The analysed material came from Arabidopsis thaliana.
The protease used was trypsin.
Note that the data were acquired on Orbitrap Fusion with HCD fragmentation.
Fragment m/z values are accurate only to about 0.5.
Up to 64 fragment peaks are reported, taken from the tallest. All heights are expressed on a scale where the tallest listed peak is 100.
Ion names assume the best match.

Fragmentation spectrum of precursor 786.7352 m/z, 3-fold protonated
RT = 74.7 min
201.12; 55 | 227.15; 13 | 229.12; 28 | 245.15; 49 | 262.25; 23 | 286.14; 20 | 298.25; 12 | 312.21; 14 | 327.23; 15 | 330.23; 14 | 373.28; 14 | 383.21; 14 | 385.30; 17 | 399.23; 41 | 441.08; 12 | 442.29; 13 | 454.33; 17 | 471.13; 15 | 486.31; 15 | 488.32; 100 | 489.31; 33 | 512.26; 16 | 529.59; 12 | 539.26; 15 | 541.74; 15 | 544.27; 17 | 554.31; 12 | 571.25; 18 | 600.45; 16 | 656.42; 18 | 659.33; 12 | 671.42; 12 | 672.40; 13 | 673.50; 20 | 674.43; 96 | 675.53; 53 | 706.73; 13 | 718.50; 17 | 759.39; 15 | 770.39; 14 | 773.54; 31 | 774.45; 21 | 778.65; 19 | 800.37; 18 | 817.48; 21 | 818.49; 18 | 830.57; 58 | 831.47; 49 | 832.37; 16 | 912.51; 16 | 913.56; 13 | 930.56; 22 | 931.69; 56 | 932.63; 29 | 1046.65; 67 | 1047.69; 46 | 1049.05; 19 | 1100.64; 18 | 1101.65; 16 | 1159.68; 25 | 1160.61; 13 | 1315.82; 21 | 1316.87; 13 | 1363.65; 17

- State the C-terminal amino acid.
  Arginine, symbol R.

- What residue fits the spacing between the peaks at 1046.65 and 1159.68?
  The interval measures 113.03 and matches leucine or isoleucine (L/I), residue mass 113.08.

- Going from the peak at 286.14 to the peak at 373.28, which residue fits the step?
  Between the peaks lies a gap of 87.14, matching serine (S), for which the residue mass is 87.03.

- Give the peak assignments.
  - y4, 488.32
- y5, 674.43
- y9, 1046.65
- y7, 830.57
- y8, 931.69
- a2, 201.12
- y5 iso1, 675.53
- y9 iso1, 1047.69
- y4 iso1, 489.31
- y6, 773.54
- y8 iso1, 932.63
- b2, 229.12
- y10, 1159.68
- y2, 262.25
- b10, 930.56
- b9, 817.48
- y12, 1315.82
- b3, 286.14
- b21^2, 1049.05
- y5-18, 656.42
- b12, 1100.64
- b8, 718.50
- b10-18, 912.51
- b13^2, 600.45
- b4, 373.28
- y12 iso1, 1316.87
- b5-18, 442.29
- y10 iso1, 1160.61

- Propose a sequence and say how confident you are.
  DLGSSSNGVIIGVLDTGVWPESR 0.99

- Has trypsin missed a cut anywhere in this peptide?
  No, none.